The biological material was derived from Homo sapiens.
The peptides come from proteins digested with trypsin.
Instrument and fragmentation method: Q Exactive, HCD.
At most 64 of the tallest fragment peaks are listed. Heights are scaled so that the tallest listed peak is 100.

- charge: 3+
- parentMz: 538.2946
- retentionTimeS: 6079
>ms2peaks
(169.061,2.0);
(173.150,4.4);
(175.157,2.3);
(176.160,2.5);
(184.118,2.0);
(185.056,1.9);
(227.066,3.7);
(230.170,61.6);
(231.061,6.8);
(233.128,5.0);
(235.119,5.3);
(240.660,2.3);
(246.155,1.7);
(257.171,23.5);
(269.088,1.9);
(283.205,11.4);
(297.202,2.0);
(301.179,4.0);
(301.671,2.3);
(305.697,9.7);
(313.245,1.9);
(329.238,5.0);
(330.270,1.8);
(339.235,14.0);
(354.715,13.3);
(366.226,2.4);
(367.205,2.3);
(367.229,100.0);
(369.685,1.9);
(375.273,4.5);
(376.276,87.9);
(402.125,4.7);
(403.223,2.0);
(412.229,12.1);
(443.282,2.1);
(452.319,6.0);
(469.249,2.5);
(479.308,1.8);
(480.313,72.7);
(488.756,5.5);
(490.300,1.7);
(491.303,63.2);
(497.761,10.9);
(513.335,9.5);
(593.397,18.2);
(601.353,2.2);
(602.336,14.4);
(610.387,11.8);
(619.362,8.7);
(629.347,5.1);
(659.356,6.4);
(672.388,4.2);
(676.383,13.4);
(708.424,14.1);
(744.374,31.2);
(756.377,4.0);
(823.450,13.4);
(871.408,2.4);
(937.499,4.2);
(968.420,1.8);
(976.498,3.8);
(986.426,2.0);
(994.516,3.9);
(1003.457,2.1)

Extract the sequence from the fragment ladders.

For the precursor at m/z 538.2946 in charge state 3+, the neutral mass is 1611.862 Da.

Here is the y series, read from the C-terminus and starting from water plus a proton (19.018):
y1 376.276: +357.258 = K(+229.16)
y2 491.303: +115.027 = D
y3 619.362: +128.059 = Q
y4 676.383: +57.021 = G
MH+ exceeds the last y ion by 936.49, corresponding to an unread stretch

Reading from the N-terminal end, the b series starts at a proton (1.007):
b1 367.229: +366.222 = H with the terminal +229.16
b2 480.313: +113.084 = L/I
b3 593.397: +113.084 = L/I
b4 708.424: +115.027 = D
b5 823.450: +115.026 = D
b6 937.499: +114.049 = N
b7 994.516: +57.017 = G
Final b -> MH+ less water: 600.34 = an unread stretch

matched_peptide = [+229.1629]-HLLDDNGQDK[+229.1629]; calculated_mass = 1611.862 Da. The ladders do not distinguish L from I.

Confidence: firm, 99%
Annotated peaks: 184.118 b1^2, 230.170 intact tag, 231.061 int DD, 240.660 b2^2, 246.155 y2^2, 297.202 b3^2, 301.179 y3-H2O^2, 301.671 y3-NH3^2, 339.235 a1, 354.715 b4^2, 367.229 b1, 376.276 y1, 402.125 int DDNG, 403.223 b5-H2O^2, 412.229 b5^2, 452.319 a2, 469.249 b6^2, 480.313 b2, 488.756 b7-H2O^2, 491.303 y2, 497.761 b7^2, 593.397 b3, 601.353 y3-H2O, 602.336 y3-NH3, 619.362 y3, 659.356 y4-NH3, 676.383 y4, 708.424 b4, 823.450 b5, 937.499 b6, 976.498 b7-H2O, 994.516 b7, 1003.457 y7-NH3